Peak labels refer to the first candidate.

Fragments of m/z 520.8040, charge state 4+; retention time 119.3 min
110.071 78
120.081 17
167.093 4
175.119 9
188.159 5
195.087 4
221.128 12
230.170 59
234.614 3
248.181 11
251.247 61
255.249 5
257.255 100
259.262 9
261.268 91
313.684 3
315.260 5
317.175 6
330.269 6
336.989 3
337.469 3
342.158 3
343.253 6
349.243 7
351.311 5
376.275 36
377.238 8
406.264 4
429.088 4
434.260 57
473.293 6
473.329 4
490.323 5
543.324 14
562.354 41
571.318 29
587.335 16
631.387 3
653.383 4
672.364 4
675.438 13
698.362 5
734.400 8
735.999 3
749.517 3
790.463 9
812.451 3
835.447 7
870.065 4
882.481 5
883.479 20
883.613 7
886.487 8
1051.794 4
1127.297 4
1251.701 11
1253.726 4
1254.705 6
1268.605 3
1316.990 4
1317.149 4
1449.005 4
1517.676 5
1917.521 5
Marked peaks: {"376.275": "y1 +K(+229.16)", "562.354": "y2 +W", "675.438": "y3 +I", "790.463": "y4 +D", "631.387": "y6^2+ +NK(+229.16)", "377.238": "b1 +(+229.16)-F", "434.260": "b2 +G", "571.318": "b3 +H", "672.364": "b4 +T", "349.243": "a1", "406.264": "a2", "543.324": "a3", "587.335": "internal NK(+229.16)D", "734.400": "internal FNK(+229.16)D", "110.071": "imm(H)", "120.081": "imm(F)", "230.170": "intact tag"}
Peptide: (+229.16)-FGHTFNK(+229.16)DIWK(+229.16)
Assignment confidence: 0.99
Other candidates: nothing close
Modifications: a TMT 6/10/11-plex tag on the N-terminus, a TMT 6/10/11-plex tag on K7 and a TMT 6/10/11-plex tag on K11; Calculated monoisotopic mass: 2079.1874 Da; Intensity explained: 45%; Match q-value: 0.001; Protein's organism: Mytilus galloprovincialis; Measured neutral mass: 2079.187 Da

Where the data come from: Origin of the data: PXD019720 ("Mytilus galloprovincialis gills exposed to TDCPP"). Sample origin: Mytilus galloprovincialis. The sample: run type: fraction series; material: gills; mixed conditions: control, solvent control (acetone) and TDCPP 10 µg/L at 7 and 28 days; extract: high pH reversed-phase peptide fraction; fraction: fraction 8. The protease here was trypsin. Acquisition was done on LTQ Orbitrap Elite.